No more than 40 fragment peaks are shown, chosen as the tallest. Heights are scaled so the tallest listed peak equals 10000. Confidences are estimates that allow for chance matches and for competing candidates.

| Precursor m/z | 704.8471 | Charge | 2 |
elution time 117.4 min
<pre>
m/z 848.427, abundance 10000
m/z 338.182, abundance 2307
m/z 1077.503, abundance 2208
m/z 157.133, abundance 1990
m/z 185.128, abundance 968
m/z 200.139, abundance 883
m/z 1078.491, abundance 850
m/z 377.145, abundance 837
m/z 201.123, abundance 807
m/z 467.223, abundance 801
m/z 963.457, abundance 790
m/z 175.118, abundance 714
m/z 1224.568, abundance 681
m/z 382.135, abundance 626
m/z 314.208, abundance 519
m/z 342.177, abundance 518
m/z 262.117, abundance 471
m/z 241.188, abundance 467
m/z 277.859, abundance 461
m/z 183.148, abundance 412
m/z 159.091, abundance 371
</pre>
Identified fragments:
y1 +R: 175.118
y2 +Y: 338.182
y3 +E: 467.223
y7: 848.427
y8 +D: 963.457
y9 +N: 1077.503
y10 +F: 1224.568
b2 +AL: 185.128
a2: 157.133
FN internal: 262.117
FND internal: 377.145
Peptide candidates:
1) ALFNDPNAVEYR | almost certain, 99%
Theoretical neutral mass: 1407.6783 Da; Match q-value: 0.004; Measured neutral mass: 1407.680 Da; Peptide ends: one end was not made by the enzyme; Order not shown by the fragments: A1-L2, P6-V9

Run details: Experimental condition: organism: Trichodesmium; material: colonies of mixed morphology; setting: open ocean surface, subtropical Atlantic; extract: SDS protein extract, tryptic digest. The protease used was trypsin. These spectra were measured on Q Exactive HF.